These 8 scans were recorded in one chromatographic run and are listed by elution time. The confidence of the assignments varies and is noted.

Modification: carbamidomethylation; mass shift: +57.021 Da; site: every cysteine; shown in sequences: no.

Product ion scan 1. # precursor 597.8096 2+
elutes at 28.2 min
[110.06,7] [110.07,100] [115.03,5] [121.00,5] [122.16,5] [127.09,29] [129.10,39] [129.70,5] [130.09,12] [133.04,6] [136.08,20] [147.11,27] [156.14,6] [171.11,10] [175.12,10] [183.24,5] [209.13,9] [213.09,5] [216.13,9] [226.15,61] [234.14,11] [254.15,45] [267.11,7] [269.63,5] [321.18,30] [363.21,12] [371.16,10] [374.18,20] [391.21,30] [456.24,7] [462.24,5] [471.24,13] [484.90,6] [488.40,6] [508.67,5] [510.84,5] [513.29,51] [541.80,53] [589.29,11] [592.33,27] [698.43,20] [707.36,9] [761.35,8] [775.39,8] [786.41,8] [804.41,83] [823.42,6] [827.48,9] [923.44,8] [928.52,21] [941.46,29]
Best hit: [Delta:H(2)C(2)]-QVHPDTGISSK [highly likely, 85%]
Peak assignments: 110.07 -> imm. H; 804.41 -> y8; 226.15 -> a2; 254.15 -> b2; 129.10 -> y1-H2O; 321.18 -> y3; 391.21 -> b3; 127.09 -> a1; 941.46 -> y9; 592.33 -> y6; 147.11 -> y1; 374.18 -> b3-NH3; 471.24 -> y9^2+; 130.09 -> y1-NH3; 363.21 -> a3; 589.29 -> parent-NH3^2+; 234.14 -> y2; 171.11 -> int(GI); 371.16 -> int(PDTG); 707.36 -> y7; 216.13 -> y2-H2O; 761.35 -> b7; 786.41 -> y8-H2O; 462.24 -> y9-H2O^2+

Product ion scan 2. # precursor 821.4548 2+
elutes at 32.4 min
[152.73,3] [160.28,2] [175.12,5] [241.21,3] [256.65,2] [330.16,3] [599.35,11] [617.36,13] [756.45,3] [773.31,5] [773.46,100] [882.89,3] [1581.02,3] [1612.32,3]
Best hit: no peptide assigned

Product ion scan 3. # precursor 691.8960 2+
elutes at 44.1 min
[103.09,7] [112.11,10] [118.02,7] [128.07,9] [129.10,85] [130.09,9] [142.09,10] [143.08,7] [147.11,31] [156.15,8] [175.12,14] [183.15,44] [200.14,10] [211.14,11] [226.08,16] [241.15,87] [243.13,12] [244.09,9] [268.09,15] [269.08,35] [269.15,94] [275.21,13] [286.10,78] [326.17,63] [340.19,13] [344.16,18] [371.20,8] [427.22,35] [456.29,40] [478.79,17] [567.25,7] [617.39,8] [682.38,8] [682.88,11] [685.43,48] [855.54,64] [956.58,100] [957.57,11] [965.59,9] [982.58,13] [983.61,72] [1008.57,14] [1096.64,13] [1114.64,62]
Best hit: [Delta:H(2)C(2)]-IEGTPLETIQKK [highly likely, 85%]
Peak assignments: 956.58 -> y8; 269.15 -> b2; 241.15 -> a2; 129.10 -> y1-H2O; 326.17 -> b3; 1114.64 -> y10; 183.15 -> int(PL-CO); 427.22 -> b4; 147.11 -> y1; 478.79 -> y8^2+; 340.19 -> int(PLE); 1096.64 -> y10-H2O; 275.21 -> y2; 243.13 -> int(LE); 211.14 -> int(PL); 112.11 -> a1; 130.09 -> y1-NH3; 682.38 -> int(PLETIQ)

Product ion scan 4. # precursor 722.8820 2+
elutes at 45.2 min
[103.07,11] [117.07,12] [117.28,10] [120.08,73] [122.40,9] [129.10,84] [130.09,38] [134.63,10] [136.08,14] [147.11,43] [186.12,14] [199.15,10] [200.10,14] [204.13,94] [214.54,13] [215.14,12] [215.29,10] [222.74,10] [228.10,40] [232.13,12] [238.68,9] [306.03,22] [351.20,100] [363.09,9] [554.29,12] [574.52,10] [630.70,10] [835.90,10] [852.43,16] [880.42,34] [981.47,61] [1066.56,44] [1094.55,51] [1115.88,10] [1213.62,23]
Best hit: [Formyl]-AQVARPGGDTIFGK [highly likely, 85%]
Peak assignments: 351.20 -> y3; 204.13 -> y2; 129.10 -> y1-H2O; 120.08 -> imm. F; 981.47 -> b10; 1094.55 -> b11; 1066.56 -> a11; 147.11 -> y1; 228.10 -> b2; 130.09 -> y1-NH3; 880.42 -> b9; 852.43 -> a9; 186.12 -> y2-H2O; 200.10 -> a2; 215.14 -> int(TI); 554.29 -> b5

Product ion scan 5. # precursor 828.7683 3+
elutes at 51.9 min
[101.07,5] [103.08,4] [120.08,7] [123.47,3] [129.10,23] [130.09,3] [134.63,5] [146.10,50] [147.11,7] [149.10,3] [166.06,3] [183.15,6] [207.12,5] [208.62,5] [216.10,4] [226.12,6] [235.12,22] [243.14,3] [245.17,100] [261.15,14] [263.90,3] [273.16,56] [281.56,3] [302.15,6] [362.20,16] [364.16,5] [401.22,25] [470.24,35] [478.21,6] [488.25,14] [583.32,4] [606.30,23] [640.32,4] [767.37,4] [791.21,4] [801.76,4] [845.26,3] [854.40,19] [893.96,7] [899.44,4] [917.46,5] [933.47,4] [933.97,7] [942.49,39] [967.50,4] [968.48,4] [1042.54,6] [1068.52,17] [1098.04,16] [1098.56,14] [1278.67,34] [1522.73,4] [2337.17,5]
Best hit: [Delta:H(2)C(2)]-VFQSLPHENKPLTLSNYQTNK [highly likely, 85%]
Peak assignments: 245.17 -> a2; 273.16 -> b2; 942.49 -> y16^2+; 470.24 -> b4-H2O; 1278.67 -> y11; 401.22 -> b3; 606.30 -> int(PHENK); 129.10 -> y1-H2O; 235.12 -> int(PH); 854.40 -> y7; 1068.52 -> y9; 362.20 -> y3; 1098.04 -> y19-NH3^2+; 488.25 -> b4; 261.15 -> y2; 933.97 -> y16-NH3^2+; 893.96 -> y15^2+; 147.11 -> y1; 120.08 -> imm. F; 1042.54 -> y18^2+; 478.21 -> int(PHEN); 364.16 -> int(PHE); 101.07 -> imm. Q; 207.12 -> int(PH-CO); 767.37 -> y6; 933.47 -> y16-H2O^2+; 216.10 -> int(QS); 967.50 -> y8; 583.32 -> b5-H2O; 130.09 -> y1-NH3; 243.14 -> y2-H2O

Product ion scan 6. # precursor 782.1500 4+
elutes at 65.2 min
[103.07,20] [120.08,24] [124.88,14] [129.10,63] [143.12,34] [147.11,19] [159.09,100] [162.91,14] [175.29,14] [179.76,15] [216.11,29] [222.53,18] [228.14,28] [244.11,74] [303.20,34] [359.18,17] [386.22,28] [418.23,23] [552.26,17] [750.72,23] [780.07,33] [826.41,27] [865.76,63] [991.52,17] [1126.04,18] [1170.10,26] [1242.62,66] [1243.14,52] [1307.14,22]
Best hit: GLGWVQFSSEEGLRNALQQENHIIDGVK with an M+1 precursor [less likely, 10%]; or GLGWVQFSSEEGLRN[Deamidated]ALQQENHIIDGVK [less likely, 10%]; or GLGWVQFSSEEGLRNALQQEN[Deamidated]HIIDGVK [less likely, 10%]
Peak assignments (first sequence): 159.09 -> imm. W; 1242.62 -> y22^2+; 129.10 -> y1-H2O; 143.12 -> a2; 303.20 -> y3; 228.14 -> b3; 120.08 -> imm. F; 750.72 -> y20^3+; 418.23 -> y4; 147.11 -> y1

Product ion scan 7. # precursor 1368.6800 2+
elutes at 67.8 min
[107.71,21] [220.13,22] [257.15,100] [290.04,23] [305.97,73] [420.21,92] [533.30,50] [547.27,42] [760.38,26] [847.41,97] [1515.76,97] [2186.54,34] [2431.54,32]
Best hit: [Acetyl]-TIYISGQIGMDPSSGQLVSGGVAEEAK [about even, 40%]
Peak assignments: 257.15 -> b2; 847.41 -> y9; 1515.76 -> y16; 420.21 -> b3; 533.30 -> b4; 547.27 -> y5; 760.38 -> y8

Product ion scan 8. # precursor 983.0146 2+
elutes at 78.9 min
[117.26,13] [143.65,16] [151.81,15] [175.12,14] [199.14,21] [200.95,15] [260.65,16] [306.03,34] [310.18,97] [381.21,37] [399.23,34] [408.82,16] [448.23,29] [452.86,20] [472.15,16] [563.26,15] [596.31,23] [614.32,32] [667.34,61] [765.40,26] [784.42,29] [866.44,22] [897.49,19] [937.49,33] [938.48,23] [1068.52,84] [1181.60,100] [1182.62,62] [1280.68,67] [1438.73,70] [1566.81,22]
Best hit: [Delta:H(2)C(2)]-LSTAQSAVLMATGFIWSR [highly likely, 90%]
Peak assignments: 1181.60 -> y10; 310.18 -> b3-H2O; 1068.52 -> y9; 1438.73 -> y13; 1280.68 -> y11; 1182.62 -> b12-H2O; 667.34 -> b7-H2O; 381.21 -> b4-H2O; 399.23 -> b4; 937.49 -> y8; 614.32 -> b6; 448.23 -> y3; 784.42 -> b8; 765.40 -> y6; 596.31 -> b6-H2O; 1566.81 -> y14; 866.44 -> y7; 199.14 -> a2; 897.49 -> b9; 175.12 -> y1

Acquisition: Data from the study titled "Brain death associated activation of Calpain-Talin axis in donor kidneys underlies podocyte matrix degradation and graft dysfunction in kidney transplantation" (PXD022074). Species: Homo sapiens. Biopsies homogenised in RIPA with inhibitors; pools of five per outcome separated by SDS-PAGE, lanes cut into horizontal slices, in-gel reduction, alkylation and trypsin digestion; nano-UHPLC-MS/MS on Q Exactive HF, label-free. Conditions of this sample: run type: fraction series; material: kidney cortex biopsy, pooled; fraction: gel slice 23. Proteins were proteolysed with trypsin. The instrument was Q Exactive HF.